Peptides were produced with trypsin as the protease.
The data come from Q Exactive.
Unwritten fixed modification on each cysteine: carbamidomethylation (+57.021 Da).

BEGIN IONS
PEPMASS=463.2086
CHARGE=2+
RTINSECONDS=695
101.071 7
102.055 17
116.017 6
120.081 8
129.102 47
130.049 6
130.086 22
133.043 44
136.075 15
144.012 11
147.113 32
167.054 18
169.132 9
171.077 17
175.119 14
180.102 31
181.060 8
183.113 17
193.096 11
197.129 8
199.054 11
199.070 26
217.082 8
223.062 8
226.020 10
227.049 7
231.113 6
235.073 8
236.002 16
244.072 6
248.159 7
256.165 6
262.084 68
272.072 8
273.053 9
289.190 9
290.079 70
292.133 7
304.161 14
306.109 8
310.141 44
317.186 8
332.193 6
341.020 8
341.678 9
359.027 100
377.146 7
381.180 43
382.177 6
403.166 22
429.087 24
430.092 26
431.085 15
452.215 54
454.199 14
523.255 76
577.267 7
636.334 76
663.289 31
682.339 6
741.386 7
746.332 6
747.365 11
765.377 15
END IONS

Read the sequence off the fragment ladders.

The precursor sits at m/z 463.2086 with charge 2+, so the neutral mass is 924.403 Da.

We read the y series from the C-terminus, starting from water plus a proton (19.018):
y1 147.113: +128.095 = K
y2 310.141: +163.028 = M(+31.99)
y3 381.180: +71.039 = A
y4 452.215: +71.035 = A
y5 523.255: +71.040 = A
y6 636.334: +113.079 = L/I
y7 765.377: +129.043 = E
From the final y ion to the full peptide (MH+): 160.03 = C(+57.02)

The b series is read from the N-terminus and starts from a proton (1.007):
b2 290.079: +289.072 = tentatively C(+57.02) + E, order unknown
b3 403.166: +113.087 = L/I

The peptide in the match is CELAAAM[Dioxidation]K, at 924.404 Da by calculation. The mass differences alone cannot distinguish L from I.

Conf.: probable
Peak assignments: 102.055 [immonium E]; 129.102 [y1-H2O]; 130.086 [y1-NH3]; 133.043 [a1]; 147.113 [y1]; 235.073 [int AM[Dioxidation]]; 256.165 [int LAA]; 262.084 [a2]; 272.072 [b2-H2O]; 290.079 [b2]; 292.133 [y2-H2O]; 306.109 [int AAM[Dioxidation]]; 310.141 [y2]; 377.146 [int AAAM[Dioxidation]]; 381.180 [y3]; 403.166 [b3]; 452.215 [y4]; 454.199 [parent-H2O 2+]; 523.255 [y5]; 636.334 [y6]; 747.365 [y7-H2O]; 765.377 [y7]